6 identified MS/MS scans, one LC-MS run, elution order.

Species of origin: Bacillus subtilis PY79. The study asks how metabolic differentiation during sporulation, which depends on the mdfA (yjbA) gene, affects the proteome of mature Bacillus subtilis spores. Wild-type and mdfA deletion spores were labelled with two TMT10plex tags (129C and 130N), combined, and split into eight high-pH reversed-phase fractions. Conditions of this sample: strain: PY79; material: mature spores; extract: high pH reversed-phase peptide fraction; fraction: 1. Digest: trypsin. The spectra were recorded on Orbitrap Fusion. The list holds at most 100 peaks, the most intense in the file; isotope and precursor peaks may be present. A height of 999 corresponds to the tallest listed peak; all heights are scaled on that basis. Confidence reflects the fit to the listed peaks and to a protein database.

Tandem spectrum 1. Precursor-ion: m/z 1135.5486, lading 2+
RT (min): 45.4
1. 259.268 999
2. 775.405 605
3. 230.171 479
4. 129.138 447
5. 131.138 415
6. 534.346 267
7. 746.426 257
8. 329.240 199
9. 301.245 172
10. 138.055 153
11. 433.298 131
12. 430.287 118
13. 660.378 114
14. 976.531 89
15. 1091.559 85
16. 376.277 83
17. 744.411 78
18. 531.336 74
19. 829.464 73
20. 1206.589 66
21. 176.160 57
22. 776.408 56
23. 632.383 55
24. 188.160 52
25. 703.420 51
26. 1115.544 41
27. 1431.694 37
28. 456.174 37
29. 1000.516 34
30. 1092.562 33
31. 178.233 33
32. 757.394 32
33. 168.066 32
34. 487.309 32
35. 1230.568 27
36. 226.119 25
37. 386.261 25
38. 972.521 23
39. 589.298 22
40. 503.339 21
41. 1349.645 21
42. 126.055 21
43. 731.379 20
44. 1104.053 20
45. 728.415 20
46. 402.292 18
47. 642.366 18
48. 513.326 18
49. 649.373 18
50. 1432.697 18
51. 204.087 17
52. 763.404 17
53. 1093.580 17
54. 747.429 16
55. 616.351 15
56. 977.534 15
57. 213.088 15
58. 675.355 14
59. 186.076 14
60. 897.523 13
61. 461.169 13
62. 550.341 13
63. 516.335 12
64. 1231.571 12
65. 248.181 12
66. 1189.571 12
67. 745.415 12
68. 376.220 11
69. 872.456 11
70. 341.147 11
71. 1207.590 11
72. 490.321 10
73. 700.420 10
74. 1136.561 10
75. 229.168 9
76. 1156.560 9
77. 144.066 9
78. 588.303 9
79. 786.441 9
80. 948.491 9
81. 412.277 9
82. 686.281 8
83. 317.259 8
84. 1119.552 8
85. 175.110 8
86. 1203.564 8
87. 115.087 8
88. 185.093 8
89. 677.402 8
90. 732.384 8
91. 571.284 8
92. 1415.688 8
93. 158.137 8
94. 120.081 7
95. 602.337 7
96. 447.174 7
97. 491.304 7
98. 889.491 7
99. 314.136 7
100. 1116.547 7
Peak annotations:
120.081  imm F
129.138  reporter ion
131.138  reporter ion
185.093  int(DP-CO)
213.088  int(DP)
226.119  int(PQ)
230.171  intact tag
301.245  a(1)
314.136  int(PDT)
329.240  b(1)
341.147  int(DPQ)
376.277  y(1)
402.292  a(2)
412.277  b(2)-H2O
430.287  b(2)
433.298  y(2)
447.174  int(TTED)
456.174  int(DPQN[+0.9840])
461.169  int(M[+15.9949]PDT)
503.339  a(3)
513.326  b(3)-H2O
516.335  y(3)-H2O
531.336  b(3)
534.346  y(3)
632.383  a(4)
642.366  b(4)-H2O
649.373  y(4)
660.378  b(4)
728.415  y(5)-H2O
746.426  y(5)
747.429  y(5) isotope
757.394  b(5)-H2O
775.405  b(5)
776.408  b(5) isotope
829.464  y(6)-CH4SO
872.456  b(6)
972.521  a(7)
976.531  y(7)-CH4SO
977.534  y(7)-CH4SO isotope
1000.516  b(7)
1091.559  y(8)-CH4SO
1092.562  y(8)-CH4SO isotope
1115.544  b(8)
1116.547  b(8) isotope
1206.589  y(9)-CH4SO
1207.590  y(9)-CH4SO isotope
1230.568  b(9)
1231.571  b(9) isotope
1431.694  y(11)-CH4SO
1432.697  y(11)-CH4SO isotope
Best candidate: [+229.1629]-VTTEDPQN[+0.9840]DFM[+15.9949]PDTGK[+229.1629], probability 90%
Theoretical neutral mass: 2269.0826 Da | Neutral mass: 2269.083 Da

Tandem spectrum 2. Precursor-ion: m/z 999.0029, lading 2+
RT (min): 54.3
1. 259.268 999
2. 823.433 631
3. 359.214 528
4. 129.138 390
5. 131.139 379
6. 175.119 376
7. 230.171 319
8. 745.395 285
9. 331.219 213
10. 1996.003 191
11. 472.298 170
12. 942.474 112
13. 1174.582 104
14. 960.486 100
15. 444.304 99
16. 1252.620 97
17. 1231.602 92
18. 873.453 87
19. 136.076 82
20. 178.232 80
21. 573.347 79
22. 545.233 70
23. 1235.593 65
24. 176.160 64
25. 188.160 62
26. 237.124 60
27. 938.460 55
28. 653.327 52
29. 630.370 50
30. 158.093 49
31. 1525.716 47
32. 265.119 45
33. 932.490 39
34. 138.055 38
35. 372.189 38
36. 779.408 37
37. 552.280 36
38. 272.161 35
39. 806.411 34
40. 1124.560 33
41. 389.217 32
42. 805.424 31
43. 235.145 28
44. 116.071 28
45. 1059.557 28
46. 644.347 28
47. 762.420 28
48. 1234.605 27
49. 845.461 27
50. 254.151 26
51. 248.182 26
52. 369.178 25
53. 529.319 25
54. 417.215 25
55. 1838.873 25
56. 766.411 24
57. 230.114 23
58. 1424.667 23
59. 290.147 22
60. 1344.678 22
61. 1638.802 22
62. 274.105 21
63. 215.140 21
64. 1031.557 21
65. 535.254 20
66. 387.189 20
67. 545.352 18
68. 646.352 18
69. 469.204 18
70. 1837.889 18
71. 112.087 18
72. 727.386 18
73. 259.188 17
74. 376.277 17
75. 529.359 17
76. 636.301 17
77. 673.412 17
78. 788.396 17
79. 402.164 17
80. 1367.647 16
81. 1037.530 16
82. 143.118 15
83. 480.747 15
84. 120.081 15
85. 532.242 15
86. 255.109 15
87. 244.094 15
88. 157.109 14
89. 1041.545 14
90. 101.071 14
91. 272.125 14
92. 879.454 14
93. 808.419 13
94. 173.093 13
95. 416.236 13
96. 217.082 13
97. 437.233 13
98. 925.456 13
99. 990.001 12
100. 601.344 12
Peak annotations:
101.071  imm Q
112.087  imm R-NH3
129.138  reporter ion
131.139  reporter ion
136.076  imm Y
157.109  y(1)-H2O
158.093  y(1)-NH3
175.119  y(1)
215.140  int(IT)
230.171  intact tag
237.124  int(TY-CO)
244.094  int(DQ)
254.151  int(ITG-H2O)
265.119  int(TY)
272.125  int(VN[+0.9840]G)
272.161  int(ITG)
274.105  int(TGD)
290.147  y(2)
331.219  a(1)
359.214  b(1)
372.189  y(3)-NH3
387.189  int(ITGD)
389.217  y(3)
402.164  int(TGDQ)
444.304  a(2)
472.298  b(2)
535.254  y(4)-NH3
545.352  a(3)
552.280  y(4)
573.347  b(3)
630.370  b(4)
636.301  y(5)-NH3
653.327  y(5)
727.386  b(5)-H2O
745.395  b(5)
766.411  y(6)
805.424  y(7)-H2O
806.411  y(7)-NH3
823.433  y(7)
845.461  a(6)
873.453  b(6)
932.490  a(7)
938.460  y(8)
942.474  b(7)-H2O
960.486  b(7)
990.001  parent-H2O++
1031.557  a(8)
1037.530  y(9)
1041.545  b(8)-H2O
1059.557  b(8)
1124.560  y(10)
1174.582  b(9)
1231.602  b(10)
1234.605  y(11)-H2O
1235.593  y(11)-NH3
1252.620  y(11)
1344.678  b(11)
1367.647  y(12)
1424.667  y(13)
1525.716  y(14)
1638.802  y(15)
Best candidate: [+229.1629]-EITGDQSVN[+0.9840]GITYVDR, probability 99%
Theoretical neutral mass: 1995.9952 Da | Neutral mass: 1995.991 Da

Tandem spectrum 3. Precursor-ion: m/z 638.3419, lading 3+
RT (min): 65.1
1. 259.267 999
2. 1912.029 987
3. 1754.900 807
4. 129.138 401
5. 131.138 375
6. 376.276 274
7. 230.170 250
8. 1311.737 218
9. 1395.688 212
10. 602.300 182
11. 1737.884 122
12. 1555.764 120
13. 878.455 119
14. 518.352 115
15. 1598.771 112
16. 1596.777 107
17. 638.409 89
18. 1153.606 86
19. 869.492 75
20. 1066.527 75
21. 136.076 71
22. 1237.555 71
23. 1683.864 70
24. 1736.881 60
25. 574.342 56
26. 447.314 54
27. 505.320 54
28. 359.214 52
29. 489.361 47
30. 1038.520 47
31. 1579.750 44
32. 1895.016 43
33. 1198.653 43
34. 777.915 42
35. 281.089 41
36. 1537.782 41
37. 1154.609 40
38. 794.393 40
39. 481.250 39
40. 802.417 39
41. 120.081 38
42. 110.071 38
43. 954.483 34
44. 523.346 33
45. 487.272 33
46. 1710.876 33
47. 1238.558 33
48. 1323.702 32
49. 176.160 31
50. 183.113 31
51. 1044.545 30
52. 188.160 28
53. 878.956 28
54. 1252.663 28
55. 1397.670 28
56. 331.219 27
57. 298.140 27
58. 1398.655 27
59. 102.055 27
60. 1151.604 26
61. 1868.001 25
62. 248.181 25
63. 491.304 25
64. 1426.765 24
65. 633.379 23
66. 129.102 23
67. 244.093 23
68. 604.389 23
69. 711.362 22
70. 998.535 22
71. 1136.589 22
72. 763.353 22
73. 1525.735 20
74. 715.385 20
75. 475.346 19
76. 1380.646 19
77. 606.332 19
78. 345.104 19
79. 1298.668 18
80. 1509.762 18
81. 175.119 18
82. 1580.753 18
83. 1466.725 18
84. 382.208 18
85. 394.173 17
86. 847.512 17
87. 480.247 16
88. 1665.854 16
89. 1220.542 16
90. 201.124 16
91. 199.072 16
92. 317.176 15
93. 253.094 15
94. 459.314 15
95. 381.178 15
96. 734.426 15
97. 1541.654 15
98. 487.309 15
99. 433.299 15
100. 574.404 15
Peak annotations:
102.055  imm E
129.138  reporter ion
131.138  reporter ion
230.170  intact tag
331.219  a(1)
359.214  b(1)
376.276  y(1)
447.314  y(2)
487.272  b(2)
518.352  y(3)
602.300  b(3)
633.379  y(4)
715.385  b(4)
734.426  y(5)
777.915  y(12)++
802.417  b(5)
847.512  y(6)
998.535  y(7)
1066.527  b(7)
1198.653  y(9)
1311.737  y(10)
1395.688  b(10)
1426.765  y(11)
1466.725  b(11)
Best candidate: [+229.1629]-EQDLSIELTDAAK[+229.1629] with a sodium ion in place of a proton (+21.982 Da); the site is not settled, probability 90%
Neutral mass: 1912.004 Da

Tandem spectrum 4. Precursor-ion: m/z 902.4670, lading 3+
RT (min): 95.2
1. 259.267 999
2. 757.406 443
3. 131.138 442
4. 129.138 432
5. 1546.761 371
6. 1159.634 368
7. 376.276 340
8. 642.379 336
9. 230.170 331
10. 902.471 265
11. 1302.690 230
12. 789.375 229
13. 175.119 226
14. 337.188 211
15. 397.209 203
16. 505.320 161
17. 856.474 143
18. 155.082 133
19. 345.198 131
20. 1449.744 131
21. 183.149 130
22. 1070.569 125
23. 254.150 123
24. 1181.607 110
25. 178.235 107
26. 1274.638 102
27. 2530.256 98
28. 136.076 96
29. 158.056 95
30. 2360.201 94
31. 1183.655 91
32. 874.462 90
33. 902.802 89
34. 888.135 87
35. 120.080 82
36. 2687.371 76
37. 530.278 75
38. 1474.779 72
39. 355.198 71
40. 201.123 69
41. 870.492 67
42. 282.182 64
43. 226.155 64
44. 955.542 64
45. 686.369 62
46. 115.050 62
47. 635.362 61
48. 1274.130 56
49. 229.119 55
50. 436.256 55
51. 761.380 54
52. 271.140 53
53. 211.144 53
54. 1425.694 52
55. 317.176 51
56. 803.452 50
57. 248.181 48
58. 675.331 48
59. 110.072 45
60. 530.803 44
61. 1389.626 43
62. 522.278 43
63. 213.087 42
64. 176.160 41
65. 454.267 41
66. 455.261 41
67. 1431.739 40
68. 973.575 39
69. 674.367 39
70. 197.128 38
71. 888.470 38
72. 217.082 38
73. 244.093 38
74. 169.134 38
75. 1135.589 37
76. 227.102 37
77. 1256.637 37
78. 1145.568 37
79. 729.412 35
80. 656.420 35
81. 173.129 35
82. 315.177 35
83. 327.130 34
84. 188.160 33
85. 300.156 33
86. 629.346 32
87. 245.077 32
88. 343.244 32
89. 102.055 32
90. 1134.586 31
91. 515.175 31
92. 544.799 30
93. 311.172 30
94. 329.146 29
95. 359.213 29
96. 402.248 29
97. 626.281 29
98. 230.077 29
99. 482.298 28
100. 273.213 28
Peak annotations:
102.055  imm E
129.138  reporter ion
131.138  reporter ion
175.119  y(1)
230.170  intact tag
271.140  int(NVG)
282.182  int(AIP)
345.198  b(1)
530.278  b(3)
629.346  b(4)
686.369  b(5)
729.412  a(6)
757.406  b(6)
870.492  b(7)
902.471  parent+++
902.802  parent+++ isotope
973.575  y(9)
1159.634  y(11)
1302.690  b(11)
1431.739  b(12)
1546.761  b(13)
Best candidate: [+229.1629]-DANVGAIPVVDEDGETLVGIVTDR, carrying a sodium ion in place of a proton (+21.982 Da) at an undetermined site, probability 90%
Neutral mass: 2704.379 Da

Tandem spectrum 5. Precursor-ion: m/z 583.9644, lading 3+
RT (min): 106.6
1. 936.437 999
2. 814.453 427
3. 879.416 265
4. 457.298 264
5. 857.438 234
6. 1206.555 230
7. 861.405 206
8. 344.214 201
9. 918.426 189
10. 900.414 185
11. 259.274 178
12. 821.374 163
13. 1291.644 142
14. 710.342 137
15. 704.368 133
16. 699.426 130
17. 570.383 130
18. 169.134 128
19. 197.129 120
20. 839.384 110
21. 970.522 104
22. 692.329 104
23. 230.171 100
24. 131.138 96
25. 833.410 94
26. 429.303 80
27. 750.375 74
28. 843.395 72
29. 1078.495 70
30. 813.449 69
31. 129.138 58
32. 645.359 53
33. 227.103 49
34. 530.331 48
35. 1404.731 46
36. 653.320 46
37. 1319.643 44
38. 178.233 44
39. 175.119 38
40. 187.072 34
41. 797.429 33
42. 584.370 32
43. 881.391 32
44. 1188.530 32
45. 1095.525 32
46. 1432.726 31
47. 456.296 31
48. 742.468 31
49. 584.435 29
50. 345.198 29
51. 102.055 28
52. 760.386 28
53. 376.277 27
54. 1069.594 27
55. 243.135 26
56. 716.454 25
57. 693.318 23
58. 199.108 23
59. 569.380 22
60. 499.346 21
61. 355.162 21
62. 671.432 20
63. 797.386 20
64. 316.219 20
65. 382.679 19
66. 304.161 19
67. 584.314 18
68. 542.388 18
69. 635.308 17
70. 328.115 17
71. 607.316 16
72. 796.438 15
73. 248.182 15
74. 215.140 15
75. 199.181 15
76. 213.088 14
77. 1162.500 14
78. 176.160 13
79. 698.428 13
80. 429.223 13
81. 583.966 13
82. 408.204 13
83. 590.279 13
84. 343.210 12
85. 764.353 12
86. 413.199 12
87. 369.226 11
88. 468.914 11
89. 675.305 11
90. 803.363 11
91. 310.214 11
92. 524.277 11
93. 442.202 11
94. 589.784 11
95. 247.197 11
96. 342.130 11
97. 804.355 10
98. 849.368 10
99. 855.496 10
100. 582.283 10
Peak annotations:
102.055  imm E
129.138  reporter ion
131.138  reporter ion
187.072  y(2)-H2O
213.088  int(DP)
215.140  int(LE-CO)
230.171  intact tag
243.135  int(LE)
316.219  a(1)
342.130  int(EDP)
344.214  b(1)
429.303  a(2)
457.298  b(2)
542.388  a(3)
570.383  b(3)
583.966  parent+++
671.432  a(4)
699.426  b(4)
796.438  b(5)-H2O
797.429  b(5)-NH3
814.453  b(5)
821.374  y(7)-H2O
839.384  y(7)
918.426  y(8)-H2O
936.437  y(8)
1078.495  b(7)
1162.500  y(10)-H2O
1206.555  b(8)
1291.644  a(9)
1319.643  b(9)
1404.731  a(10)
1432.726  b(10)
Best candidate: [+229.1629]-NLLEDPEQLLLEG + a calcium ion in place of two protons (+37.947 Da) (site open), probability 90%
Neutral mass: 1748.871 Da

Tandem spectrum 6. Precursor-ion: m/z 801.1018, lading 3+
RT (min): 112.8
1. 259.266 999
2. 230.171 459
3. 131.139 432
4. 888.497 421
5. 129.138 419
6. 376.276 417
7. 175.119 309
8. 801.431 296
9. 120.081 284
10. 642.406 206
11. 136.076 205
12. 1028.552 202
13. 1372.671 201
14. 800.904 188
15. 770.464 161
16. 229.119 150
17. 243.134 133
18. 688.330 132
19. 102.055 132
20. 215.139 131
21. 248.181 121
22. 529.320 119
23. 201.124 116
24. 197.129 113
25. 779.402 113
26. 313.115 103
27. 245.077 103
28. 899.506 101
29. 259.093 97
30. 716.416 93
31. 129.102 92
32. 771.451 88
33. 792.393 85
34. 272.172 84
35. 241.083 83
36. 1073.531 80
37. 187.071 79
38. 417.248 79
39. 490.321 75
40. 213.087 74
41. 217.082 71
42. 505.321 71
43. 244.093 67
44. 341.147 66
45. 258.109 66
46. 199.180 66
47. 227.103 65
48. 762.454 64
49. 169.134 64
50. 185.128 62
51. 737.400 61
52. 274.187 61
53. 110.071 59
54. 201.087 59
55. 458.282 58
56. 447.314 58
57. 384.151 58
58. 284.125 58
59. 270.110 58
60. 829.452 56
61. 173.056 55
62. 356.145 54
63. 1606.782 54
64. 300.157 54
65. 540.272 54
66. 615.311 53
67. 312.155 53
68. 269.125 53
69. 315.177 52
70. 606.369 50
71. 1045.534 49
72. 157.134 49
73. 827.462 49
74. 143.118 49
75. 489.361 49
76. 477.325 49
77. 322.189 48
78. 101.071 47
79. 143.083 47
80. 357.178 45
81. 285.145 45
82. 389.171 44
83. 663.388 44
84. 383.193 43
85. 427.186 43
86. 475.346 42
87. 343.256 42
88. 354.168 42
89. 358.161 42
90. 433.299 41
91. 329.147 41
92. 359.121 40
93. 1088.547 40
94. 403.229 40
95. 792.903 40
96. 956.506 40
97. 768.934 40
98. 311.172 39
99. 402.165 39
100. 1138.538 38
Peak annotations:
101.071  imm Q
102.055  imm E
120.081  imm F
129.138  reporter ion
131.139  reporter ion
175.119  y(1)
230.171  intact tag
300.157  int(DAL)
322.189  y(2)
343.256  b(1)
458.282  b(2)
529.320  b(3)
642.406  b(4)
770.464  b(5)
888.497  y(7)
899.506  b(6)
1028.552  b(7)
Best candidate: [+229.1629]-IDALQEELEEIPVIQEFR picked at isotope +1, probability 99%
Theoretical neutral mass: 2399.2787 Da | Neutral mass: 2400.284 Da (M+1 peak)